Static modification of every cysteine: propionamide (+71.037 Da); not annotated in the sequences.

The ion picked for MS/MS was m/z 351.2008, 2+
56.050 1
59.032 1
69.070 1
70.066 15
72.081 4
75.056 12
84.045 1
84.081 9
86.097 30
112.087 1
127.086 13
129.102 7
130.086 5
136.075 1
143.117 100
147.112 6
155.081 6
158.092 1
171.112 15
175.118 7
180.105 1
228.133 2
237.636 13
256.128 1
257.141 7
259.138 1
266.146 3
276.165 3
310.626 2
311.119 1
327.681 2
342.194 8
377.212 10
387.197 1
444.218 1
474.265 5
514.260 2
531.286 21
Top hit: GIGPTTR
Estimated confidence: secure, 98%
PTMs: none
Formula: C29H52N10O10
Monoisotopic mass: 700.3868 Da
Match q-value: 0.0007
Protein: Tenascin-R (TNR, Q92752)
Protein positions: 644-650
Species: Homo sapiens
What each peak is: 175.118 is y1; 276.165 is y2; 377.212 is y3; 474.265 is y4; 237.636 is y4 2+; 531.286 is y5; 266.146 is y5 2+; 171.112 is b2; 228.133 is b3; 158.092 is y1-NH3; 259.138 is y2-NH3; 514.260 is y5-NH3; 257.141 is y5-H2O 2+; 143.117 is a2; 342.194 is parent-H2O 2+; 127.086 is internal GP-CO; 155.081 is internal GP; 256.128 is internal GPT; 70.066 is imm(P); 86.097 is imm(L/I); 112.087 is imm(R-NH3)

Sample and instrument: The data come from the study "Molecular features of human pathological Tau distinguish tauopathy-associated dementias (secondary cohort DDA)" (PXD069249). This one is from Homo sapiens. The peptides result from digestion with trypsin. Fragmentation was carried out by HCD, with Q Exactive HF as the instrument.